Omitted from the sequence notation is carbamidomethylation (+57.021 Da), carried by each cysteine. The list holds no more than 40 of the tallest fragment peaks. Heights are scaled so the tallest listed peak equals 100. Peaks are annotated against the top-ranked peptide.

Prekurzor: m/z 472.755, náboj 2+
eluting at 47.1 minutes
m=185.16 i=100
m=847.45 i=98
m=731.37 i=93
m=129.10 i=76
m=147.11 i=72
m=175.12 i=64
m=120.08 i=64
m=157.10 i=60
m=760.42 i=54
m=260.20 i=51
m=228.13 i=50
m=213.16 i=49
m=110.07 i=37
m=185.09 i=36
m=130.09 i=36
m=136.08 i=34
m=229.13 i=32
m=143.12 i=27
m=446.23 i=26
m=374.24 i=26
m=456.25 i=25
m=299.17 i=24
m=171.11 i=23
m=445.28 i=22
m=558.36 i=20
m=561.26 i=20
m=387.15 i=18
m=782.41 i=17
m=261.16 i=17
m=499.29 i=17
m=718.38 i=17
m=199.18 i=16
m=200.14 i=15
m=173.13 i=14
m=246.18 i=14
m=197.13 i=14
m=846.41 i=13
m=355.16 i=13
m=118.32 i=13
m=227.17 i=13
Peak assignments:
y(1): 147.11
y(2): 260.20
y(3): 374.24
y(4): 445.28
y(5): 558.36
y(7): 760.42
y(8): 847.45
b(2): 185.09
b(4): 387.15
y(1)-H2O: 129.10
y(1)-NH3: 130.09
a(2): 157.10
internal IAN: 299.17
Peptide: PSSDIANLK
Match confidence: 0.99
Modified residues: none; Matched intensity: 42%; Backbone bonds with an ion: 7 of 8; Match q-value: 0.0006; Observed mass: 943.495 Da

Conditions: Protein digestion was performed with trypsin. The spectra were recorded with HCD fragmentation.